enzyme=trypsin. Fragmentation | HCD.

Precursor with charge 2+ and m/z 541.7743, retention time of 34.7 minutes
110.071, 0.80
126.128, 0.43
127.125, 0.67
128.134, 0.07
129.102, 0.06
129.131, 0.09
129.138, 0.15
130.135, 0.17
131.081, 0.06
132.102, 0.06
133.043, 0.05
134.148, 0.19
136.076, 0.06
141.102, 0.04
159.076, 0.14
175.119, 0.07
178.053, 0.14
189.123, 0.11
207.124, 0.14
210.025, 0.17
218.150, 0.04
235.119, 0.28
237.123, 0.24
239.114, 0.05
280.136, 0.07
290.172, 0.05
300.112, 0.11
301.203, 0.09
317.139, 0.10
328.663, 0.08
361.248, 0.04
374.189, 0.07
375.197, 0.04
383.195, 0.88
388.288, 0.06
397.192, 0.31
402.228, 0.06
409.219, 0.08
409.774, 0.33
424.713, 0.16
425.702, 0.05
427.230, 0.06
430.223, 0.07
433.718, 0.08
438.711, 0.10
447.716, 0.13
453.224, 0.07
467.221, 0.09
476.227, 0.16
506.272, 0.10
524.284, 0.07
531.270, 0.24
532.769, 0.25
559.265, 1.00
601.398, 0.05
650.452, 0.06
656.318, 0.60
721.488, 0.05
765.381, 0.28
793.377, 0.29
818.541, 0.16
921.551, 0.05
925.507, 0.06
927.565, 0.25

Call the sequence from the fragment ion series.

With m/z 541.7743 and charge 2+, the precursor has a neutral mass of 1081.534 Da.

y series | from C-terminus | start H2O + H+ (19.018):
y1 132.102: +113.084 = L/I
y2 189.123: +57.021 = G
y3 290.172: +101.049 = T
y4 427.230: +137.058 = H
y5 524.284: +97.054 = P
End of the y ladder to MH+: 558.26 = a gap that this step does not resolve

Beginning at a proton (1.007), read the b ions from the N-terminus:
b2 317.139: +316.132 = possibly C(+57.02) + R (order not shown)
b3 430.223: +113.084 = L/I
b4 559.265: +129.042 = E
b5 656.318: +97.053 = P
b6 793.377: +137.059 = H
Mass difference, last b ion to MH+ minus H2O: 271.15 = a gap that this step does not resolve

Result: <316.132>LEPHTGL, incomplete where a mass is shown. Read L as L or I.

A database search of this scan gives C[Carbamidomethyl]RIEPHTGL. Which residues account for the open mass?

The gap of 316.132 is C[Carbamidomethyl]R, calculated 316.132.
Total: 1081.534 Da calculated, 1081.534 Da from the precursor.

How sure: 99%
Labelled peaks: 132.102: y1, 189.123: y2, 290.172: y3, 427.230: y4, 524.284: y5, 317.139: b2, 430.223: b3, 559.265: b4, 280.136: b4(2+), 656.318: b5, 328.663: b5(2+), 793.377: b6, 397.192: b6(2+), 447.716: b7(2+), 476.227: b8(2+), 409.219: y4-H2O, 506.272: y5-H2O, 300.112: b2-NH3, 438.711: b7-H2O(2+), 467.221: b8-H2O(2+), 133.043: a1, 402.228: a3, 531.270: a4, 765.381: a6, 532.769: parent-H2O(2+), 131.081: internal-TG-CO, 159.076: internal-TG, 207.124: internal-PH-CO, 235.119: internal-PH, 239.114: internal-HT, 110.071: immonium H